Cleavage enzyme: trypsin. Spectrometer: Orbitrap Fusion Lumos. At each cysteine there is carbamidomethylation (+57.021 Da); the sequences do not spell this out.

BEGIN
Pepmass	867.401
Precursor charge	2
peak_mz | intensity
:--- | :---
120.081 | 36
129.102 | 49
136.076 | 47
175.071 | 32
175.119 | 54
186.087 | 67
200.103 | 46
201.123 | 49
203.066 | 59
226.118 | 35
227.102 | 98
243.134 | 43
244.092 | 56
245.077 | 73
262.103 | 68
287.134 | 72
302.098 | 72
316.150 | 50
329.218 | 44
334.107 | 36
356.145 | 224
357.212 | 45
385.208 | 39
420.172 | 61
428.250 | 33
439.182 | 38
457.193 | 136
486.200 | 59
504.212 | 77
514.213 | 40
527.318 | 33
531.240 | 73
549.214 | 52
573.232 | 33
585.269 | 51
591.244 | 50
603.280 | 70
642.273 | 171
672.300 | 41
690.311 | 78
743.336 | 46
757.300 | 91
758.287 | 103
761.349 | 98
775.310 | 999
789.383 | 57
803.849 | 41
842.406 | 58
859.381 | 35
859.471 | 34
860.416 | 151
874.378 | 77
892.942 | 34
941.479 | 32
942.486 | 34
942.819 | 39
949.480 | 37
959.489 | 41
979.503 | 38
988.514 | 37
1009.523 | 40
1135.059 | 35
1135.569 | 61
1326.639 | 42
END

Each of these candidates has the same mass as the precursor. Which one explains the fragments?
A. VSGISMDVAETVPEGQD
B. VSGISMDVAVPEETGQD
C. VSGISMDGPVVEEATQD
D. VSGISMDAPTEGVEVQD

Option: B; peptide: VSGISMDVAVPEETGQD.

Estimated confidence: 0.99
Fragment matches: 186.087 -> internal GQ, 201.123 -> internal IS, 226.118 -> b_3-H2O, 227.102 -> internal PE, 244.092 -> y_2-H2O, 245.077 -> y_2-NH3, 262.103 -> y_2, 287.134 -> internal TGQ, 302.098 -> y_3-NH3, 329.218 -> a_4, 334.107 -> internal SMD, 356.145 -> internal PEE, 357.212 -> b_4, 385.208 -> internal DVAV, 420.172 -> y_4, 457.193 -> internal PEET, 514.213 -> internal PEETG, 549.214 -> y_5, 642.273 -> internal PEETGQ, 672.300 -> b_7-H2O, 690.311 -> b_7, 757.300 -> y_7-H2O, 758.287 -> y_7-NH3, 775.310 -> y_7, 789.383 -> b_8, 842.406 -> b_9-H2O, 860.416 -> b_9, 874.378 -> y_8, 941.479 -> b_10-H2O, 942.486 -> b_10-H2O isotope, 959.489 -> b_10